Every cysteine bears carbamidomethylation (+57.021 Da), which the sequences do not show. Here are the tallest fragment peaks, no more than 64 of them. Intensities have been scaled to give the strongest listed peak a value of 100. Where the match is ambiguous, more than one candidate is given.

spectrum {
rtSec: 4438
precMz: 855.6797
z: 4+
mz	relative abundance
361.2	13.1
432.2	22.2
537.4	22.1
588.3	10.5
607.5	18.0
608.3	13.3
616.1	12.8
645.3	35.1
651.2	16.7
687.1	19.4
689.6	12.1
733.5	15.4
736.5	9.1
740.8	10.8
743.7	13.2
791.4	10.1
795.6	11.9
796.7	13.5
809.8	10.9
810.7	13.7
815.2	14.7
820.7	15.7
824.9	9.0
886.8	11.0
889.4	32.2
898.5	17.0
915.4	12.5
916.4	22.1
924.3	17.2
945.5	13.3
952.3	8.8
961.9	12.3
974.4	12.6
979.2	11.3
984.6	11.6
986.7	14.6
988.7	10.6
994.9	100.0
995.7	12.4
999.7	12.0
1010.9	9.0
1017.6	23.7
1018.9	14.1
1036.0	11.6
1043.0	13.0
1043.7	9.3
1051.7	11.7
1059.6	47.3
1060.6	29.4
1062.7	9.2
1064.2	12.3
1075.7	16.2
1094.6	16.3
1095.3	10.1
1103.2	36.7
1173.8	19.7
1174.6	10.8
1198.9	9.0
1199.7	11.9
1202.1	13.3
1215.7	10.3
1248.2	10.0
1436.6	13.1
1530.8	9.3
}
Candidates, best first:
1) AQTPIEEFTPTPAFPALQYLESVDEGGVAWR - strong
Modifications: none | Formula: C157H231N37O49 | Calculated monoisotopic mass: 3418.6721 Da | Share of listed intensity explained: 26% | Precursor neutral mass: 3418.690 Da | Order not shown by the fragments: A1-F8, P10-T11, P12-A13, P15-V23, D24-E25, G27-V28, W30-R31
Fragment ions: y2 = 361.2, y3 = 432.2, y5 = 588.3, y6 = 645.3, y8 = 889.4, b8-H2O = 898.5, b8 = 916.4, y17++ = 945.5, b9 = 1017.6, y18++ = 1018.9, y20++ = 1103.2, y22++ = 1202.1, b11 = 1215.7, b14 = 1530.8

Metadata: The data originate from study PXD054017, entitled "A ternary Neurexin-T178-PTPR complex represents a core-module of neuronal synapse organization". Species in the dataset: Mus musculus and Rattus norvegicus. The peptides come from proteins digested with trypsin. Precursor fragmentation: CID. Expect fragment mass errors of up to 0.5 m/z.